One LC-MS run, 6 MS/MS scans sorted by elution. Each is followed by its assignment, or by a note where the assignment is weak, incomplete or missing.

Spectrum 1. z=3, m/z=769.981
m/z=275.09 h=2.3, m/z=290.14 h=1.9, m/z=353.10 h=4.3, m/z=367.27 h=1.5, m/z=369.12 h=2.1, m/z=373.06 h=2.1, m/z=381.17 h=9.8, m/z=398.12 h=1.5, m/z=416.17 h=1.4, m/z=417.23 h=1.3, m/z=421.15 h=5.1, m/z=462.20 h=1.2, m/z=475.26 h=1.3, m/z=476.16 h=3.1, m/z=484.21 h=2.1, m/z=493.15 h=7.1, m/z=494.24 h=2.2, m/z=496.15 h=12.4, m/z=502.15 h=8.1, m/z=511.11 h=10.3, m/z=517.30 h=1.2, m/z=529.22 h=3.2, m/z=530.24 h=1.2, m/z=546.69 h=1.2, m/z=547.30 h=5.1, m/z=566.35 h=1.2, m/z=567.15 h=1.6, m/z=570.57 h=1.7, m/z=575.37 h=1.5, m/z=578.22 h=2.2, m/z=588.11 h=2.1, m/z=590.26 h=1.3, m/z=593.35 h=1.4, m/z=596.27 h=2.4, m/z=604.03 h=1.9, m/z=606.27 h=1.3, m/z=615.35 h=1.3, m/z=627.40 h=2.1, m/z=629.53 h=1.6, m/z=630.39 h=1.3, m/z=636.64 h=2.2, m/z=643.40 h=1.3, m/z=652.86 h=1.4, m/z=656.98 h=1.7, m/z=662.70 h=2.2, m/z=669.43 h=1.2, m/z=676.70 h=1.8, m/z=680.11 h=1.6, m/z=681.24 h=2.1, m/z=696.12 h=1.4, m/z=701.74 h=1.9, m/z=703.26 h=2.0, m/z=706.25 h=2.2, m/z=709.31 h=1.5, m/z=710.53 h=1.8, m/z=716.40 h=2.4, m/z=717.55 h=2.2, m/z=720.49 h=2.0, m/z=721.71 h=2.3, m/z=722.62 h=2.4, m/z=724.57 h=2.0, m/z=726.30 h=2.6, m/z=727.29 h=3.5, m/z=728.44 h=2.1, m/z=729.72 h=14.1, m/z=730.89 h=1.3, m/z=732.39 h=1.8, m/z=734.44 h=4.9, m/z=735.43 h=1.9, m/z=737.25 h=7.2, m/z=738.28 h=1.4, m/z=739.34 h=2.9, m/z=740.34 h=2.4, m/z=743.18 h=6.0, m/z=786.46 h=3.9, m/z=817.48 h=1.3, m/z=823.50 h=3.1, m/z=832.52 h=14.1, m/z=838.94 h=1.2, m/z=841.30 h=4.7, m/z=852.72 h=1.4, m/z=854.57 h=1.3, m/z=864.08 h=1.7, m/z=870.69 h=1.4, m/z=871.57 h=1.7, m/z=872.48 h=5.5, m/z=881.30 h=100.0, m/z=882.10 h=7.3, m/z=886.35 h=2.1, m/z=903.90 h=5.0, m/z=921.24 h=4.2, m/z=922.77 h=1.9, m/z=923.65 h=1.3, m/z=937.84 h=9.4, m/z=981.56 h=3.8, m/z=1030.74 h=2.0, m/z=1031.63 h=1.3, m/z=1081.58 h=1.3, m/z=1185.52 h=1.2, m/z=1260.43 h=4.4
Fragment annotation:
502.15,y4
841.30,y7 +PNQ
421.15,y7++
636.64,y12++
881.30,y16++
937.84,y17++ +I
981.56,y18++ +S
547.30,b6
484.21,y4-H2O
726.30,y6-H2O
727.29,y6-NH3
529.22,b6-H2O
832.52,y16-H3PO4++ or y15++
530.24,b6-H2O 13C
728.44,y6-NH3 13C
First choice: GSTTSIPS[Phospho]PQSDGGDPNQPDDR (80%); else GSTTSIPSPQS[Phospho]DGGDPNQPDDR (15%)
These differ only in where the modification sits.

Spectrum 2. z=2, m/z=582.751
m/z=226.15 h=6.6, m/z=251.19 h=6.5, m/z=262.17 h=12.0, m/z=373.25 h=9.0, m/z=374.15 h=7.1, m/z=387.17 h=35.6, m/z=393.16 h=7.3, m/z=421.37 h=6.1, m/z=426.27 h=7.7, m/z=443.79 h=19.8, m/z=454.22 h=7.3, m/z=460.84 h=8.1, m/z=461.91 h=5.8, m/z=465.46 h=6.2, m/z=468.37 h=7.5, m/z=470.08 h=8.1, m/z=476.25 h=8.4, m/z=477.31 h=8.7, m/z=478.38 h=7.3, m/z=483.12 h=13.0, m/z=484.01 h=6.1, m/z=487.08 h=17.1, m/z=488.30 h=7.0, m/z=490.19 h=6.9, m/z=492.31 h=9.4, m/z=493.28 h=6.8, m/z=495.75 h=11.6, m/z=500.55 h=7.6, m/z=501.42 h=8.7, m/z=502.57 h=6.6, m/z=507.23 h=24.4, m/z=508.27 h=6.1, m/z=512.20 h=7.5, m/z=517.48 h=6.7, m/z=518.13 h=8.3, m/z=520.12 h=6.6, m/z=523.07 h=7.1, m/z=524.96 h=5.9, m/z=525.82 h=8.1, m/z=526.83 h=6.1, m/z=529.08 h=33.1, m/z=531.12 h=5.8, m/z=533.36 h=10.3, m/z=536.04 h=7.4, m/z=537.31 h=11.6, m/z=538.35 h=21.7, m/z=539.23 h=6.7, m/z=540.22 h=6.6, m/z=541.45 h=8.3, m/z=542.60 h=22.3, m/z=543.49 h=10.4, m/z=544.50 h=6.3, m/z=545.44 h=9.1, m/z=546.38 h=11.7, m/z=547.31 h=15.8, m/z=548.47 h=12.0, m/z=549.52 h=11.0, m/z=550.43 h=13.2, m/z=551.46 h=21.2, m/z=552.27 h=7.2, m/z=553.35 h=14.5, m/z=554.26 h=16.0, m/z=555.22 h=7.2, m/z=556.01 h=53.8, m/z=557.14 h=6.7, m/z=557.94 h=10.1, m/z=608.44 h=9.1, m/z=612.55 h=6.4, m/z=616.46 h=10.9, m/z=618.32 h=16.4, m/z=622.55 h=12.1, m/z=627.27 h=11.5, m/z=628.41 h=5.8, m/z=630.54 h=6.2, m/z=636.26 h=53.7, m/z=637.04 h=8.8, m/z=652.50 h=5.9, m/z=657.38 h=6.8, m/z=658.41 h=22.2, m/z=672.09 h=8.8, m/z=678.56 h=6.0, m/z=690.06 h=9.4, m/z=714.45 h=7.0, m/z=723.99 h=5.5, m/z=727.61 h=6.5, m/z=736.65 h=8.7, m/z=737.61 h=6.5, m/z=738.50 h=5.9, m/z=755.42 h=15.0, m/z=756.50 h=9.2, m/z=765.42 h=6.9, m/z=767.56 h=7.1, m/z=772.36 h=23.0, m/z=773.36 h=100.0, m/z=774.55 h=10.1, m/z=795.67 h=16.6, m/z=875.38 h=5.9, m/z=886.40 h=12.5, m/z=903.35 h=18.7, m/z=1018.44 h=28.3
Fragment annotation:
262.17,y2 +DK
393.16,y3 +M
507.23,y4 +N
636.26,y5 +E
773.36,y6 +H
387.17,y6++
886.40,y7 +L
529.08,b4
658.41,b5 +E
772.36,b6 +N
903.35,b7 +M
1018.44,b8 +D
490.19,y4-NH3
251.19,a2
875.38,a7
508.27,y4 13C
774.55,y6 13C
First choice: [Formyl]-YSLHENMDK (70%); else YS[Formyl]LHENMDK (20%)
These differ only in where the modification sits.

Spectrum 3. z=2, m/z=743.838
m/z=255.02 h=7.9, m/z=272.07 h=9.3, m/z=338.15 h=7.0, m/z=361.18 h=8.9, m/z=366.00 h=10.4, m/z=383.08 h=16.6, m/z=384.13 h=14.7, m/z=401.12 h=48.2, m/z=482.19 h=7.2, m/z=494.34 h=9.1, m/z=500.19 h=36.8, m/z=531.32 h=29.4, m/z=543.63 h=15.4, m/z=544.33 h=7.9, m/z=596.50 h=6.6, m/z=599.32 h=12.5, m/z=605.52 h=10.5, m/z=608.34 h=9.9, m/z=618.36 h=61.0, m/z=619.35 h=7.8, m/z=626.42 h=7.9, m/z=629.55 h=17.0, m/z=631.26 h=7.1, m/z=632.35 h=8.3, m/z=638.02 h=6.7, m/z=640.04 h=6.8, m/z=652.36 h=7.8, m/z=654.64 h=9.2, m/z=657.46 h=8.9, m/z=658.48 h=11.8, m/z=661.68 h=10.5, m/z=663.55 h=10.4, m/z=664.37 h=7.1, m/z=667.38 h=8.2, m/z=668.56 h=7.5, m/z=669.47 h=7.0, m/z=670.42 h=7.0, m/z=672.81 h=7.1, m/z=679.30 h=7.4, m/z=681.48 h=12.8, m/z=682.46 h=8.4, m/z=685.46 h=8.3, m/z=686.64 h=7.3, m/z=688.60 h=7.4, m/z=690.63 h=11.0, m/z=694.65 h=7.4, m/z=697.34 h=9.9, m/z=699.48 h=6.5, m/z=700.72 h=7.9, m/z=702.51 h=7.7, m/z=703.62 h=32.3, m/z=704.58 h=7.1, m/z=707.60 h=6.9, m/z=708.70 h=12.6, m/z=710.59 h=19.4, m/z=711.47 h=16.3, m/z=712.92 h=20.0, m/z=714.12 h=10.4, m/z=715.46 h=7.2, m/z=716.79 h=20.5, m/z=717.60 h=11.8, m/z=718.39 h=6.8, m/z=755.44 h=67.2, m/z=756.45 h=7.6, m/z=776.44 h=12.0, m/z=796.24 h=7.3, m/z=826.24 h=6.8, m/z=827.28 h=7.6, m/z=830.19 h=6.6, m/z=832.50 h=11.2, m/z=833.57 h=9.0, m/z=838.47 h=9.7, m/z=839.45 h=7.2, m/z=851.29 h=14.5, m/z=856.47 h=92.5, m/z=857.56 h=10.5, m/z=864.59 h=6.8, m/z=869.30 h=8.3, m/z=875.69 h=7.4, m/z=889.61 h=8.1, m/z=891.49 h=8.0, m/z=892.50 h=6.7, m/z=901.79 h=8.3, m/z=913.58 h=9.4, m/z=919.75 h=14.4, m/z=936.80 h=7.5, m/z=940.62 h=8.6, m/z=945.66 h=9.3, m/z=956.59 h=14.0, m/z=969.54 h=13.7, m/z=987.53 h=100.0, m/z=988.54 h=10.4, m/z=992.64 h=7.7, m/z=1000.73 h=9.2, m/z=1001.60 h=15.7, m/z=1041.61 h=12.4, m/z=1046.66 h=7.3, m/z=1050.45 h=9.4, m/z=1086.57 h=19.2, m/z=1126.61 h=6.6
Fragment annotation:
361.18,y2 +WR
531.32,y4 +GL
618.36,y5 +S
755.44,y6 +H
856.47,y7 +T
987.53,y8 +M
494.34,y8++
1086.57,y9 +V
608.34,y10++ +E
672.81,y11++ +E
272.07,b2 +[Formyl]-NE
401.12,b3 +E
500.19,b4 +V
631.26,b5 +M
869.30,b7 +TH
1126.61,b10 +SGL
838.47,y7-H2O
255.02,b2-NH3
383.08,b3-H2O
482.19,b4-H2O
851.29,b7-H2O
619.35,y5 13C
756.45,y6 13C
857.56,y7 13C
988.54,y8 13C
First choice: [Formyl]-NEEVMTHSGLWR (80%)

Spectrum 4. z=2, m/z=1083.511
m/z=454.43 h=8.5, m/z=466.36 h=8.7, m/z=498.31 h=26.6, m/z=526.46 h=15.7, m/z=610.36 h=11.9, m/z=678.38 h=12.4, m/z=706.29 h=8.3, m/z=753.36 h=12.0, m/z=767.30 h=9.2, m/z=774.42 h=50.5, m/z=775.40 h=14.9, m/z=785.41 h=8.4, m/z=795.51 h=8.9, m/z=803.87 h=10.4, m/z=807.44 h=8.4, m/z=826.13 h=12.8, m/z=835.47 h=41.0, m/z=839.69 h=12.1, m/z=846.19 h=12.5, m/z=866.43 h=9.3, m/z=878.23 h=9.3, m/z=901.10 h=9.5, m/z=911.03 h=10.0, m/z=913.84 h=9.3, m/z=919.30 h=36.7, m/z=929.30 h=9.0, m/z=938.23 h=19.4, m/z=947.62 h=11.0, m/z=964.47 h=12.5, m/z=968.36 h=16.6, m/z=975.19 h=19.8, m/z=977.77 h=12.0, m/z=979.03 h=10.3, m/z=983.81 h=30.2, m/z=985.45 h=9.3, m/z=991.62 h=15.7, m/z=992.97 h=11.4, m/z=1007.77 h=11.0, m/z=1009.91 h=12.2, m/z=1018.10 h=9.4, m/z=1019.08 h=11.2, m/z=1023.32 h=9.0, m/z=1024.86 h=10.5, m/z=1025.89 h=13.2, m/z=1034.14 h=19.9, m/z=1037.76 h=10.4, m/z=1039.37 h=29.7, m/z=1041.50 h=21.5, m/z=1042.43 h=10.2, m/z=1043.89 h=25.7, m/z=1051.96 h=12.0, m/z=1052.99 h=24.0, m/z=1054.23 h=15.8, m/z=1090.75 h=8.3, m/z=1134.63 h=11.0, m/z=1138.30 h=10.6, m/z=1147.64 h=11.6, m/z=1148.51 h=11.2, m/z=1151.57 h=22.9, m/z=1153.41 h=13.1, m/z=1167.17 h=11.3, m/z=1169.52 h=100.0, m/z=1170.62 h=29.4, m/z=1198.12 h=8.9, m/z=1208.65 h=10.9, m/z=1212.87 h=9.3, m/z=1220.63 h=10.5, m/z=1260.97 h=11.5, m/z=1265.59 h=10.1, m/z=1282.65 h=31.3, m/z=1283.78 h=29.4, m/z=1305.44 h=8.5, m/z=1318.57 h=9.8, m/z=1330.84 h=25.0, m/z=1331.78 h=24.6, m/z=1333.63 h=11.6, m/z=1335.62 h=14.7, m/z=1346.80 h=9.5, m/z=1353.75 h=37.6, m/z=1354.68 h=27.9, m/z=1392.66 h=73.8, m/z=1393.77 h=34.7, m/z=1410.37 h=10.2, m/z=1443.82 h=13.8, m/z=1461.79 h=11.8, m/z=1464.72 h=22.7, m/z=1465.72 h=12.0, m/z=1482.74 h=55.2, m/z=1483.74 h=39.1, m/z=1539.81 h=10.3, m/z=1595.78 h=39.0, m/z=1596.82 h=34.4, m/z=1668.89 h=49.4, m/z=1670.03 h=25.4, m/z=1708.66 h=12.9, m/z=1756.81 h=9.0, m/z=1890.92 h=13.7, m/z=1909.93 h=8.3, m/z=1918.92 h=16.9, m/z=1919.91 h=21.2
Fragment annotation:
498.31,y4
774.42,y6 +FE
1147.64,y10
1482.74,y13 +E[Cation:Na]AI
1595.78,y14 +I
919.30,y16++ +QL
983.81,y17++ +E
1034.14,y18++ +T
835.47,b7
1220.63,b11
1392.66,b13 +GD
1539.81,b14 +F
1668.89,b15 +E
1918.92,b17 +SY
610.36,y5-NH3
1464.72,y13-H2O
807.44,a7
991.62,a9
1890.92,a17
775.40,y6 13C
1393.77,b13 13C
1465.72,y13-H2O 13C
1483.74,y13 13C
1596.82,y14 13C
1670.03,b15 13C
1919.91,b17 13C
First choice: VTEQLIEAISNGDFESYTK with a sodium ion in place of a proton (+21.982 Da) (unlocalised) (90%)

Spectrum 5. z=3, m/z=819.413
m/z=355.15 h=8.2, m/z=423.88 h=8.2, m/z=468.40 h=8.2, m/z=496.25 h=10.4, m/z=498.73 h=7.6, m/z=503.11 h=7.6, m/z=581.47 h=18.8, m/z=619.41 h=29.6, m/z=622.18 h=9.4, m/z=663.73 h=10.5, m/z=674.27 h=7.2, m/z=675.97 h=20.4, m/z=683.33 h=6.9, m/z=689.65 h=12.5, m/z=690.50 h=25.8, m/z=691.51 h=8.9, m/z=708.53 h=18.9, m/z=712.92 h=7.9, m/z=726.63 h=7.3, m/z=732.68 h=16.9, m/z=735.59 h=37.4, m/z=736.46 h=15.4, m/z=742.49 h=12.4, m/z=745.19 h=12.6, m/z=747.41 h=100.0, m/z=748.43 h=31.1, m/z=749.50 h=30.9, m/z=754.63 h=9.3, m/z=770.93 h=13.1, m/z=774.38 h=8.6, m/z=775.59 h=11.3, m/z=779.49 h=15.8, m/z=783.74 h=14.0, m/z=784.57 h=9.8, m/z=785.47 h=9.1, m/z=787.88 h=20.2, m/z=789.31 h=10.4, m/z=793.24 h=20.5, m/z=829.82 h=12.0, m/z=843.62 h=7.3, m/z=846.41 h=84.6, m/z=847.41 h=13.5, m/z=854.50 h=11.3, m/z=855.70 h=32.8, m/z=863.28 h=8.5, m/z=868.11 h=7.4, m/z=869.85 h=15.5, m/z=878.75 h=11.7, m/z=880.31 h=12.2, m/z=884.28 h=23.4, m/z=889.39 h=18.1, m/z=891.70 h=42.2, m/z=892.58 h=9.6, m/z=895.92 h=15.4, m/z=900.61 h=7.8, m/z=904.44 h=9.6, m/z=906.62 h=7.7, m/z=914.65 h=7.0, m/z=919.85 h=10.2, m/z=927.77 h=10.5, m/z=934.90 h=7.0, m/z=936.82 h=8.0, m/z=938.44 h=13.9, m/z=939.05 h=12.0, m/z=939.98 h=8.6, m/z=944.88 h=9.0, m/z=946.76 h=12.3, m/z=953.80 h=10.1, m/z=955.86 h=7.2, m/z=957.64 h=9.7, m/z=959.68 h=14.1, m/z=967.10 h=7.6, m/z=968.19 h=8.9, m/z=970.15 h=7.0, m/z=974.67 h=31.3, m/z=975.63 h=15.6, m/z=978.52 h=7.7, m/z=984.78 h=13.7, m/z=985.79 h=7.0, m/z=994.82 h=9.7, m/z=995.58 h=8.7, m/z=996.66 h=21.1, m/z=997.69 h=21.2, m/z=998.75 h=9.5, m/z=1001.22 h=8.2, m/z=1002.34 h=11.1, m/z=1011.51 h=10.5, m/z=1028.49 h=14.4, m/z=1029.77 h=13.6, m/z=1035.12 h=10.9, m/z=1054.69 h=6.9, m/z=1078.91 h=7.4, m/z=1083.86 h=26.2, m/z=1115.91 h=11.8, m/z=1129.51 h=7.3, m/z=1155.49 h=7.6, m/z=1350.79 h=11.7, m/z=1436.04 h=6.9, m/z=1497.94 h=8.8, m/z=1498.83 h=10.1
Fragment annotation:
619.41,y6
690.50,y7 +A
747.41,y8 +G
846.41,y9 +V
423.88,y9++
959.68,y10 +I
938.44,y17++
1115.91,y20++ +QLL
355.15,b3 +IIQ
468.40,b4 +L
581.47,b5 +L
974.67,b8 +DDY
1350.79,b11 +PKC[Trioxidation]
675.97,b11++
1497.94,b12 +F
855.70,b14++ +IV
884.28,b15++ +G
919.85,b16++ +A
1083.86,b19++ +DNV
957.64,b8-NH3
1054.69,b9-NH3
968.19,b17-H2O++
691.51,y7 13C
748.43,y8 13C
847.41,y9 13C
975.63,b8 13C
1498.83,b12 13C
First choice: IIQLLDDYPKC[Trioxidation]FIVGADNVGSK (80%)

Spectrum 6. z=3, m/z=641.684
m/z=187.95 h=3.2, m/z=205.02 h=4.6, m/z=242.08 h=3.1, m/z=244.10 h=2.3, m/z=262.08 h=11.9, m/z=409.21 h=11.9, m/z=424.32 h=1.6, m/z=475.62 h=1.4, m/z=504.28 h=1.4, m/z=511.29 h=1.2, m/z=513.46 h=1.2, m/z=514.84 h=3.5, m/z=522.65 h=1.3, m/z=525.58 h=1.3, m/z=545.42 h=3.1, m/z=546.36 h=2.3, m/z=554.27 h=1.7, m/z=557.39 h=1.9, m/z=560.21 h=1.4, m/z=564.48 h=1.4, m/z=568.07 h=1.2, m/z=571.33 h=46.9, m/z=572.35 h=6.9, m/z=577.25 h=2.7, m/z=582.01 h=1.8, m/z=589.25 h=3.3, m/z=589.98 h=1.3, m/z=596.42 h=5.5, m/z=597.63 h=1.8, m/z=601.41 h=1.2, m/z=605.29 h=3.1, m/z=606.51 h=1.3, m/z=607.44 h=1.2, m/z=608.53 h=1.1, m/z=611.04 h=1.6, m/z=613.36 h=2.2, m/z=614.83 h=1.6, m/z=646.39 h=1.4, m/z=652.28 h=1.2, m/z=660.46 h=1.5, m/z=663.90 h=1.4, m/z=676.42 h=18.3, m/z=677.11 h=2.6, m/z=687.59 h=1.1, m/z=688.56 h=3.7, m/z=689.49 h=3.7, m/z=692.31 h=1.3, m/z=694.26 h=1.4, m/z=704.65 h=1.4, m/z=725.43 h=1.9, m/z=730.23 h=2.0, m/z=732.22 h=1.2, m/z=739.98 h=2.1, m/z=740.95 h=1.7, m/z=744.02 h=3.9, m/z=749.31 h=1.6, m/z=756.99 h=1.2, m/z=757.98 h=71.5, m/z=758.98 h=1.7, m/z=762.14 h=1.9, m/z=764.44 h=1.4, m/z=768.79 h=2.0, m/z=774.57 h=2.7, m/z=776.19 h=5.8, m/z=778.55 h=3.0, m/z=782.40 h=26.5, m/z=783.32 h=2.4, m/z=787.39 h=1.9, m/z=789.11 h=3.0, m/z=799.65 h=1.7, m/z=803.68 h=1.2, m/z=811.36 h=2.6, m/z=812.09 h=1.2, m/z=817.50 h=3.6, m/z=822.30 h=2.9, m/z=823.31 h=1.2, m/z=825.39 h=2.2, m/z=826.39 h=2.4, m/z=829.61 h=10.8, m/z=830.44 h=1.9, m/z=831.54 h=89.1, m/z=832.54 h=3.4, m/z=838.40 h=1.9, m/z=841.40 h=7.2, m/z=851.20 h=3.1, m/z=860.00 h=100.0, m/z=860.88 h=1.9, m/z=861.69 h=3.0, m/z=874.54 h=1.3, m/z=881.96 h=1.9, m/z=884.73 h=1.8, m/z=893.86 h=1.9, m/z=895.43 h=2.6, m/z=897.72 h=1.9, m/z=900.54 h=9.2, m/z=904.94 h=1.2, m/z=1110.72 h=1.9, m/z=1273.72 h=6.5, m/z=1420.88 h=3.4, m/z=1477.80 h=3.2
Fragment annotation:
205.02,y1 +W
262.08,y2 +G
409.21,y3 +F
782.40,y6 +PLY
895.43,y7 +L
841.40,y14++
242.08,b2 +LK
514.84,b9++
571.33,b10++ +L
676.42,b12++ +PL
757.98,b13++ +Y
831.54,b14++ +F
860.00,b15++ +G
244.10,y2-H2O
783.32,y6 13C
First choice: LKPGLEKDFLPLYFGW (99%)
Theoretical neutral mass: 1922.0342 Da
Residues whose order the peaks leave open: L1-K2, P3-F9, P11-L12

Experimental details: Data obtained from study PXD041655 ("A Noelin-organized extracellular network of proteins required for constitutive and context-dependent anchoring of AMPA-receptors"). Species listed for the study: Mus musculus and Rattus norvegicus. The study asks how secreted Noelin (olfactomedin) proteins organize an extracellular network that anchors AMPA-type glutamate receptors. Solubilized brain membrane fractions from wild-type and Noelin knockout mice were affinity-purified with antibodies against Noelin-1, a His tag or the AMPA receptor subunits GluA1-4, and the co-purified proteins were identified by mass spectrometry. The sample: method: Orbitrap Elite, nanoLC-MS/MS, CID top-10, positive; genotype: wild type; treatment: affinity purification with anti-GluA1-4 antibody mix. Digestion of the proteins employed trypsin. MS/MS fragmentation: CID. Expect fragment mass errors of up to 0.5 m/z.